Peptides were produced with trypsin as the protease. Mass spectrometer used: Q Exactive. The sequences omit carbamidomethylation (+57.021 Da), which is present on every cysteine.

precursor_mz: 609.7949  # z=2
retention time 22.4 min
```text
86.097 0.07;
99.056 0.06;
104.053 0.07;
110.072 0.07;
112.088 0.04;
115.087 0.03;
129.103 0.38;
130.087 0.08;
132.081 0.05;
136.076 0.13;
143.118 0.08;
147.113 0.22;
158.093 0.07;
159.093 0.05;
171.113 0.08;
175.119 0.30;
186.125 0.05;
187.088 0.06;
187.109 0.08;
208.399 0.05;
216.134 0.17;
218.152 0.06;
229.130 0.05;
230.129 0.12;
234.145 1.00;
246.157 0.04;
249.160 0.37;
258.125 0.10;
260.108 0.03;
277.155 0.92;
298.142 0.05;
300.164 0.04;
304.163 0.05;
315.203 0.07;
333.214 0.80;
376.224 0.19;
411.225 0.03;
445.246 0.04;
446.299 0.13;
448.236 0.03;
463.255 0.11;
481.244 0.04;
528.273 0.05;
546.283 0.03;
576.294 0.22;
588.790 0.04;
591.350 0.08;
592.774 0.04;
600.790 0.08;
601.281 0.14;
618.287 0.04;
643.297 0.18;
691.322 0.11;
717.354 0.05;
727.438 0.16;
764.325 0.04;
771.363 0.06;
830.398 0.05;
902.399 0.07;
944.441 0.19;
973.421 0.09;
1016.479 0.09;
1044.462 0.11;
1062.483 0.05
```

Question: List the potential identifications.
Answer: AWNRDQMAAR
ID confidence: high

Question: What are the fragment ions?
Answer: 175.119 is y1; 576.294 is y5; 944.441 is y8-17; 643.297 is b5; 601.281 is precursor-17^2+; 230.129 is a2; 1044.462 is b9; 691.322 is y6; 258.125 is b2; 1016.479 is a9; 973.421 is b8; 600.790 is precursor-18^2+; 104.053 is immonium M; 902.399 is b7; 158.093 is y1-17; 771.363 is b6; 229.130 is y2-17; 830.398 is y7-17; 528.273 is b4; 159.093 is immonium W; 481.244 is y8^2+; 300.164 is y3-17; 112.088 is immonium R-17; 246.157 is y2; 448.236 is y4